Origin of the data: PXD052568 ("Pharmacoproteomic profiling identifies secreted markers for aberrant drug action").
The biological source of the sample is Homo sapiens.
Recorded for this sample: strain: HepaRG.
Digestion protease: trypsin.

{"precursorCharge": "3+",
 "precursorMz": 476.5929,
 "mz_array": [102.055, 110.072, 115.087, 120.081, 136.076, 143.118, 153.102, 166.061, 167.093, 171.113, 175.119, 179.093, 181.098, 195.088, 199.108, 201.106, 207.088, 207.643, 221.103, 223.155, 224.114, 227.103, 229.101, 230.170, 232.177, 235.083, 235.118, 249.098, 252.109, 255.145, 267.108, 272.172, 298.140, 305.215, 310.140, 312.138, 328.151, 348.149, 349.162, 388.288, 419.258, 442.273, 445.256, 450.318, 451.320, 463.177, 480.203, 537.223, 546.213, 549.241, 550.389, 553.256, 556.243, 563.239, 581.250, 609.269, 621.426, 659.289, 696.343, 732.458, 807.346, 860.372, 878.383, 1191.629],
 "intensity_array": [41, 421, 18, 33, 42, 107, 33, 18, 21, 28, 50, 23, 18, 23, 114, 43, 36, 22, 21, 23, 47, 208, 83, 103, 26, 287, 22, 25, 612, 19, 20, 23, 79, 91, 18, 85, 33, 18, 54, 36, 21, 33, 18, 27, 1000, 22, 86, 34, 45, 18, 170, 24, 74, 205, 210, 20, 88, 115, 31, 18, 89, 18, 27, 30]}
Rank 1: NHPMTPEAVK[TMTpro] (confident)
Modified residues: a TMTpro tag on K10
Chemical formula: C56[13C]7H103N15[15N]2O18S
Calculated mass: 1426.7563 Da
Explained intensity: 80%
Bond coverage: 7 of 9
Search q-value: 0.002
Protein's organism: Homo sapiens
Stretches of unproven order: N1-H2, P6-E7
Marked peaks:
- 451.320: y1
- 550.389: y2
- 621.426: y3
- 252.109: b2
- 349.162: b3
- 480.203: b4
- 581.250: b5
- 807.346: b7
- 878.383: b8
- 732.458: y4-H2O
- 235.083: b2-NH3
- 463.177: b4-NH3
- 563.239: b5-H2O
- 860.372: b8-H2O
- 224.114: a2
- 553.256: a5
- 143.118: internal AV-CO
- 171.113: internal AV
- 181.098: internal TP-H2O
- 199.108: internal TP
- 201.106: internal PM-CO
- 227.103: internal PE
- 229.101: internal PM
- 235.118: internal HP
- 298.140: internal PEA
- 310.140: internal TPE-H2O
- 328.151: internal TPE
- 556.243: internal PMTPE
- 102.055: imm(E)
- 110.072: imm(H)
- 305.215: whole tag